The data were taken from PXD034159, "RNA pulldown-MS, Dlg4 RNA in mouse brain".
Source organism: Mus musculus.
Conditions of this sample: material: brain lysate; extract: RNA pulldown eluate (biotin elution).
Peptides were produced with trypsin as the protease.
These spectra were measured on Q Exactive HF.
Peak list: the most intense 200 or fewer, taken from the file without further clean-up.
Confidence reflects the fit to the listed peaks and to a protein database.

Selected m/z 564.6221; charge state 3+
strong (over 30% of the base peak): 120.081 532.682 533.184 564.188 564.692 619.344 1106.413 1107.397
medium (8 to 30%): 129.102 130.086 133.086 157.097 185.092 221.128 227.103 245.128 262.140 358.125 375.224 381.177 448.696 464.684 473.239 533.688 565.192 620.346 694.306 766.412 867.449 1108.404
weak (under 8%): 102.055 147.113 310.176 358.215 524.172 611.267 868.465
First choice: SPEPEATLTFPFLDK (near certain, 99%)
Elemental formula: C79H118N16O25
Calculated mass: 1690.8454 Da
Precursor error: -0.6 ppm
Explained intensity: 45%
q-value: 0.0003
Protein: LIM and calponin homology domains-containing protein 1 (Limch1, Q3UH68)
Species: Mus musculus
Precursor neutral mass: 1690.844 Da
Residues the ladder does not order: S1-P2, E3-A6, T7-T9, P11-F12
Marked peaks:
| m/z | ion |
|---|---|
| 102.055 | imm E |
| 120.081 | imm F |
| 129.102 | y1-H2O |
| 130.086 | y1-NH3 |
| 147.113 | y1 |
| 157.097 | a2 |
| 185.092 | b2 |
| 227.103 | int PE |
| 245.128 | int FP |
| 262.140 | y2 |
| 310.176 | y5++ |
| 375.224 | y3 |
| 473.239 | int PFLD |
| 611.267 | b6 |
| 619.344 | y5 |
| 620.346 | y5 M+1 |
| 694.306 | b7-H2O |
| 766.412 | y6 |